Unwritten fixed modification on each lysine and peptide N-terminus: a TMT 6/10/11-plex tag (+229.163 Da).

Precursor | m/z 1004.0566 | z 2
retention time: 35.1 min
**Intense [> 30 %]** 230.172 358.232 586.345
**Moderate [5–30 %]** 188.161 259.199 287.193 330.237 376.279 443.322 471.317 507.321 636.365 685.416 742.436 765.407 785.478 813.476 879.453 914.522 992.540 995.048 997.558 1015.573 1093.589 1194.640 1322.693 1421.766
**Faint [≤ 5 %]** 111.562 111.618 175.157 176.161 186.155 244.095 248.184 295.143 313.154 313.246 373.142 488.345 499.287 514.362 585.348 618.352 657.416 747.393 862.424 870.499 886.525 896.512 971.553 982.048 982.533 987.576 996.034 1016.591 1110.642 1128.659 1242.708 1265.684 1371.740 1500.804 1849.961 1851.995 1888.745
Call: GALDVGATTINEEMK
Certainty: high
Also possible: none close
Modified residues: only the fixed ones; Molecular formula: C80[13C]8H149N19[15N]2O29S; Monoisotopic mass: 2006.0760 Da; Error: +11.3 ppm; Measured neutral mass: 2006.099 Da; Residues the ladder does not order: none
Identified fragments:
230.172 → tag ion
244.095 → internal-NE
259.199 → a1
287.193 → b1
330.237 → a2
358.232 → b2
373.142 → internal-NEE
376.279 → y1
443.322 → a3
471.317 → b3
507.321 → y2
586.345 → b4
618.352 → y3-H2O
636.365 → y3
657.416 → a5
685.416 → b5
742.436 → b6
747.393 → y4-H2O
765.407 → y4
785.478 → a7
813.476 → b7
862.424 → y5-NH3
879.453 → y5
886.525 → a8
896.512 → b8-H2O
914.522 → b8
987.576 → a9
992.540 → y6
995.048 → precursor-H2O^2
997.558 → b9-H2O
1015.573 → b9
1093.589 → y7
1110.642 → b10-H2O
1128.659 → b10
1194.640 → y8
1242.708 → b11
1265.684 → y9
1322.693 → y10
1371.740 → b12
1421.766 → y11
1500.804 → b13

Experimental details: Digest: trypsin. Method used for fragmentation: HCD.